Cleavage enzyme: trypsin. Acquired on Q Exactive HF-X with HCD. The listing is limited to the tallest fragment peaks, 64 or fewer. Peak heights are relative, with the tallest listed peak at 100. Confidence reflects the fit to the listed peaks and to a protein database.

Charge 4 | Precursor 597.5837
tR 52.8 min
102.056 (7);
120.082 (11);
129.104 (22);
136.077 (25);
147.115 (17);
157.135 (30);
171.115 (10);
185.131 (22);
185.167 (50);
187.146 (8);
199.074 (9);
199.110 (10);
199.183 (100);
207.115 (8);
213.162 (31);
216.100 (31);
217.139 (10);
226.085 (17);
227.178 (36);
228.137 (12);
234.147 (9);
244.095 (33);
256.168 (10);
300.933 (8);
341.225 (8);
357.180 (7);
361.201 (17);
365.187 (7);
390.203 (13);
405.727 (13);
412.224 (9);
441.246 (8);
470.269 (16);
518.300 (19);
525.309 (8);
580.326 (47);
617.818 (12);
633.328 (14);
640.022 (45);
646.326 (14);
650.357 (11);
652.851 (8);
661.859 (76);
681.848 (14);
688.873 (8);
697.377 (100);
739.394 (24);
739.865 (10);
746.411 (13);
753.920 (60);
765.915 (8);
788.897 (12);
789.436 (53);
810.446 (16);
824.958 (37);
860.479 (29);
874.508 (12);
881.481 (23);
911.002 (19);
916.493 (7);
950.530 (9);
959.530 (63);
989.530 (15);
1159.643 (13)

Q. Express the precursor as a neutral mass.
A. From (m/z − 1.00728) × 4 we get 2386.306 Da.

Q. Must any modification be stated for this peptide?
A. No, nothing to report.

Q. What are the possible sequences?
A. IINEPTAAALAYGLDKLDKNEK (prob. 0.99)

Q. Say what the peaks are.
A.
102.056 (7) imm(E);
120.082 (11) n/a;
129.104 (22) y1-H2O;
136.077 (25) imm(Y);
147.115 (17) y1;
157.135 (30) int(AL-CO);
171.115 (10) int(GL);
185.131 (22) int(AL);
185.167 (50) n/a;
187.146 (8) n/a;
199.074 (9) n/a;
199.110 (10) int(PT);
199.183 (100) a2;
207.115 (8) n/a;
213.162 (31) n/a;
216.100 (31) int(NE-CO);
217.139 (10) n/a;
226.085 (17) int(NE-H2O);
227.178 (36) b2;
228.137 (12) int(IN);
234.147 (9) n/a;
244.095 (33) int(NE);
256.168 (10) int(AAL);
300.933 (8) n/a;
341.225 (8) b3;
357.180 (7) int(INE);
361.201 (17) n/a;
365.187 (7) n/a;
390.203 (13) y3;
405.727 (13) n/a;
412.224 (9) int(PTAAA);
441.246 (8) n/a;
470.269 (16) b4;
518.300 (19) y4;
525.309 (8) int(PTAAAL);
580.326 (47) y10^2;
617.818 (12) n/a;
633.328 (14) y5;
640.022 (45) y18^3;
646.326 (14) n/a;
650.357 (11) b6-H2O;
652.851 (8) y11-H2O^2;
661.859 (76) y11^2;
681.848 (14) n/a;
688.873 (8) n/a;
697.377 (100) y12^2;
739.394 (24) n/a;
739.865 (10) n/a;
746.411 (13) y6;
753.920 (60) y13^2;
765.915 (8) n/a;
788.897 (12) n/a;
789.436 (53) y14^2;
810.446 (16) b8;
824.958 (37) y15^2;
860.479 (29) y16^2;
874.508 (12) y7;
881.481 (23) b9;
911.002 (19) y17^2;
916.493 (7) n/a;
950.530 (9) y18-H2O^2;
959.530 (63) y18^2;
989.530 (15) y8;
1159.643 (13) y10